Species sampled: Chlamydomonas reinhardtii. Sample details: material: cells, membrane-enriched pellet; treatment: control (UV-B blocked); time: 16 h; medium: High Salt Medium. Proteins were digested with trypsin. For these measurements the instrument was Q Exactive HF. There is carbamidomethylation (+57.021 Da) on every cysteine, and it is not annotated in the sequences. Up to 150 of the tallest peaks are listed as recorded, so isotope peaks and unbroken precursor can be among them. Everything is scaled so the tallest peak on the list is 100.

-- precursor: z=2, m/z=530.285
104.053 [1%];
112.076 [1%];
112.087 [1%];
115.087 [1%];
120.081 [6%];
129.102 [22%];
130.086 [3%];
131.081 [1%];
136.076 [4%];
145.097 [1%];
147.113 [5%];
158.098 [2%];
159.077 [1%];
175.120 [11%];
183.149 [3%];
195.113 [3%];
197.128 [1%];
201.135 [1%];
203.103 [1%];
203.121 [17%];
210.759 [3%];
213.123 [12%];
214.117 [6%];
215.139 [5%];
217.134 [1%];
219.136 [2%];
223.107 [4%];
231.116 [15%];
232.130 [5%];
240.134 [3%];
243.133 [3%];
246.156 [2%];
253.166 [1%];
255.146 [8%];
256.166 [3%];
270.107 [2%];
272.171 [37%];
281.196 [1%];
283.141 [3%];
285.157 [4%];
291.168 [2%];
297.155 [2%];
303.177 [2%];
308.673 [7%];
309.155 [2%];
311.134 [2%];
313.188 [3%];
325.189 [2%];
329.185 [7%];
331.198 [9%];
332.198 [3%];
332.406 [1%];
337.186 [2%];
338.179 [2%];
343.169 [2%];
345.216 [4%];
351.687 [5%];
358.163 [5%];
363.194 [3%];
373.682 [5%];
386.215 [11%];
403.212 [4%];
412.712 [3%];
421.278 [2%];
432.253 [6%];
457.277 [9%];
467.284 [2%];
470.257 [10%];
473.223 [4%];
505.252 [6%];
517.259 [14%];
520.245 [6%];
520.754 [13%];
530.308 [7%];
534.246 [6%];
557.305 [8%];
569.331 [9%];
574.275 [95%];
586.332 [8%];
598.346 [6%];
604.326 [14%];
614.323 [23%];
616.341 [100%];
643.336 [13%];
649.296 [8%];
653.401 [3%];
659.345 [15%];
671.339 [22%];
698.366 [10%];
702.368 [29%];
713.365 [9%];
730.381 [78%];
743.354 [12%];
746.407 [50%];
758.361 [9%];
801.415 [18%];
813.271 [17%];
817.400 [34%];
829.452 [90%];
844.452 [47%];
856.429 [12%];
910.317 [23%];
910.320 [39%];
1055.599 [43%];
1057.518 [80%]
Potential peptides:
* MVVNPSGVTR | probable
Explained intensity: 26%
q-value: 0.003
Measured neutral mass: 1058.555 Da
Peak assignments:
616.34 y6
829.45 y8
730.38 y7
203.12 a2
231.12 b2
175.12 y1
713.37 y7-NH3
308.67 y6++
432.25 y4
313.19 int. VVN
104.05 immonium M
112.09 immonium R-NH3